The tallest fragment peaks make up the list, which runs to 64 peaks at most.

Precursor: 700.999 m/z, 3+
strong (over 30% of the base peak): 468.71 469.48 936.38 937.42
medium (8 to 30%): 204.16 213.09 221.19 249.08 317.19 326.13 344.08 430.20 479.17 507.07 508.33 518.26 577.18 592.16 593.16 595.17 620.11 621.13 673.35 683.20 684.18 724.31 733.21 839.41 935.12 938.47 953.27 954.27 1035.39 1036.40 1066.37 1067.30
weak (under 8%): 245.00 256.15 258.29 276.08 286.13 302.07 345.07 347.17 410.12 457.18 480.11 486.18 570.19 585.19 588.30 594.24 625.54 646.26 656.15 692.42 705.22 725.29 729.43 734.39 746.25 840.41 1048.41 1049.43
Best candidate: TFAC(+57.02)DWDGIVPDMYILGK
How sure: 0.99
Intensity explained: 47%; Bonds covered: 10 of 17; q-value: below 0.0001; Taxon: Bacillus subtilis; Order not shown by the fragments: T1-F2, A3-D5, W6-G8, M13-Y14, G17-K18
Fragment assignments: 204.16 = y2; 317.19 = y3; 430.20 = y4; 724.31 = y6; 839.41 = y7; 936.38 = y8; 468.71 = y8 2+; 1035.39 = y9; 518.26 = y9 2+; 249.08 = b2; 595.17 = b5; 953.27 = b8; 1066.37 = b9; 302.07 = b3-H2O; 577.18 = b5-H2O; 1048.41 = b9-H2O; 725.29 = y6 iso1; 840.41 = y7 iso1; 937.42 = y8 iso1

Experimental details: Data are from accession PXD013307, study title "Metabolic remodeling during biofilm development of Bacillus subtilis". Sample species: Bacillus subtilis subsp. subtilis NCIB 3610 = ATCC 6051 = DSM 10. The sample: strain: NCIB 3610; material: pellicle biofilm cells; time: 28 h. Digestion: trypsin. Fragmentation = HCD. Expect fragment mass errors of up to 0.5 m/z.